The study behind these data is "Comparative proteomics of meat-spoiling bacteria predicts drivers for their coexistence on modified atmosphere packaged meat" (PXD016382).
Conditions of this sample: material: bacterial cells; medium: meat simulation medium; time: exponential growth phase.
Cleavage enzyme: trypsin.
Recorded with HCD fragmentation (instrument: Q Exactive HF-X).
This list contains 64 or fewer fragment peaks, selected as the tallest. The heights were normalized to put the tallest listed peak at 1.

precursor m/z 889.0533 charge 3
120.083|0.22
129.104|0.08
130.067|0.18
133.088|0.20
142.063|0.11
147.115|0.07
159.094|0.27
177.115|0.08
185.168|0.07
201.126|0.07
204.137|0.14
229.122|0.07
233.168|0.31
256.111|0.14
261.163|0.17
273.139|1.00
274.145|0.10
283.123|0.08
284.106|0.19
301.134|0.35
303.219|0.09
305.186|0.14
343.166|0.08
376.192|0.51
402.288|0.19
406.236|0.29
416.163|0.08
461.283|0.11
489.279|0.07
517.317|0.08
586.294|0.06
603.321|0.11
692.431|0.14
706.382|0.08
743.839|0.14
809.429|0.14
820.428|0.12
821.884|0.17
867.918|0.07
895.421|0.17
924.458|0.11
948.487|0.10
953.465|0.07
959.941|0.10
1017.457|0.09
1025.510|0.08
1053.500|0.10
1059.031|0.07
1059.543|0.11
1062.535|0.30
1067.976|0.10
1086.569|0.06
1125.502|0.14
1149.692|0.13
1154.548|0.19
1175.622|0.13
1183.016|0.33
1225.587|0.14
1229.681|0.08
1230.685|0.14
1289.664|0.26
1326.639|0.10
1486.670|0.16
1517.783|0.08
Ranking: {"NWDDTDEFGVC(+57.02)TATEDYEDVRK": "99%"}
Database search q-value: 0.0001
From protein: tRNA-specific 2-thiouridylase MnmA (mnmA, A0A1D2KJ03)
Residues: 42-63
Protein's organism: Brochothrix thermosphacta
Stretches of unproven order: N1-W2, G9-V10, Y17-E18
Ion assignments: 120.083 -> Imm-F; 129.104 -> y1-H2O; 147.115 -> y1; 159.094 -> Imm-W; 273.139 -> a2; 274.145 -> int TAT; 283.123 -> b2-H2O; 284.106 -> b2-NH3; 301.134 -> b2; 303.219 -> y2; 402.288 -> y3; 416.163 -> b3; 517.317 -> y4; 743.839 -> y12(2+); 809.429 -> y6; 821.884 -> y14(2+); 895.421 -> y15(2+); 924.458 -> y7; 959.941 -> y16(2+); 1017.457 -> y17(2+); 1053.500 -> y8; 1067.976 -> y18(2+); 1125.502 -> y19(2+); 1154.548 -> y9; 1183.016 -> y20(2+); 1225.587 -> y10; 1326.639 -> y11; 1486.670 -> y12
Probably co-isolated: FIDINLNQNSNVTTGK (2+, m/z 889.47): 204.137 -> y2; 261.163 -> b2; 305.186 -> y3; 376.192 -> b3; 406.236 -> y4; 489.279 -> b4; 603.321 -> b5; 706.382 -> y7; 820.428 -> y8; 948.487 -> y9; 1062.535 -> y10; 1175.622 -> y11; 1289.664 -> y12; 1517.783 -> y14